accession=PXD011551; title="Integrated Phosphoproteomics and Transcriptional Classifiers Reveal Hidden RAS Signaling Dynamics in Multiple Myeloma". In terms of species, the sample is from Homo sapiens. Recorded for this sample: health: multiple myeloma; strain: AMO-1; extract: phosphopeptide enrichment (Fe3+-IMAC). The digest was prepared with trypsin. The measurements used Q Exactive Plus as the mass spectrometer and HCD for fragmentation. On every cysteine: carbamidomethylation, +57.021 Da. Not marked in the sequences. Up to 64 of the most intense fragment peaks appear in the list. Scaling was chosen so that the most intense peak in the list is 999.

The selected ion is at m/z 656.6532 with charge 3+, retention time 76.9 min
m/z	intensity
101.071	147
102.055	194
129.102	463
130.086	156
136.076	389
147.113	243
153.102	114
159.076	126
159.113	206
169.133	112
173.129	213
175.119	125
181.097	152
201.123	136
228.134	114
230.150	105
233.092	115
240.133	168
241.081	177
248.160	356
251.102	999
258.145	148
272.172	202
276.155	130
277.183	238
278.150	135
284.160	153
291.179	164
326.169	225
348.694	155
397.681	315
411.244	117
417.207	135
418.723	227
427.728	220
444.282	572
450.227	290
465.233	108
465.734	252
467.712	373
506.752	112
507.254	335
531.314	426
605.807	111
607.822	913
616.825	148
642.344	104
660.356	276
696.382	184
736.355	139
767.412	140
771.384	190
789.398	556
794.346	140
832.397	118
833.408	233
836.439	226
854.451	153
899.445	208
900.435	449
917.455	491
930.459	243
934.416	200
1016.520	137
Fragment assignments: 147.113 -> y1; 248.160 -> y2; 444.282 -> y4; 531.314 -> y5; 660.356 -> y6; 789.398 -> y7; 917.455 -> y8; 1016.520 -> y9; 397.681 -> b7++; 129.102 -> y1-H2O; 130.086 -> y1-NH3; 230.150 -> y2-H2O; 642.344 -> y6-H2O; 771.384 -> y7-H2O; 899.445 -> y8-H2O; 900.435 -> y8-NH3; 450.227 -> y8-H2O++; 411.244 -> b4-H3PO4; 291.179 -> b6-H3PO4++; 696.382 -> b7-H3PO4; 348.694 -> b7-H3PO4++; 767.412 -> b8-H3PO4; 854.451 -> b9-H3PO4; 934.416 -> b9-H2O; 427.728 -> b9-H3PO4++; 467.712 -> b9-H2O++; 605.807 -> b12-H3PO4++; 159.076 -> int. AS; 173.129 -> int. VT-CO; 201.123 -> int. VT; 228.134 -> int. VQ; 240.133 -> int. ASV-H2O; 258.145 -> int. ASV; 284.160 -> int. SPV; 101.071 -> Q immonium; 102.055 -> E immonium
Interpretation: RKGS[Phospho]AVDASVQEESPVTK, 99%
PTMs: phosphorylation on S4
Elemental formula: C78H135N24O33P
Calculated monoisotopic mass: 1966.9361 Da
Mass error: +0.8 ppm
Intensity explained: 56%
Cleavages seen: 9 of 17
Protein: Pericentrin (PCNT, O95613)
Neutral mass: 1966.938 Da
Stretches of unproven order: R1-D7, A8-S9, P15-V16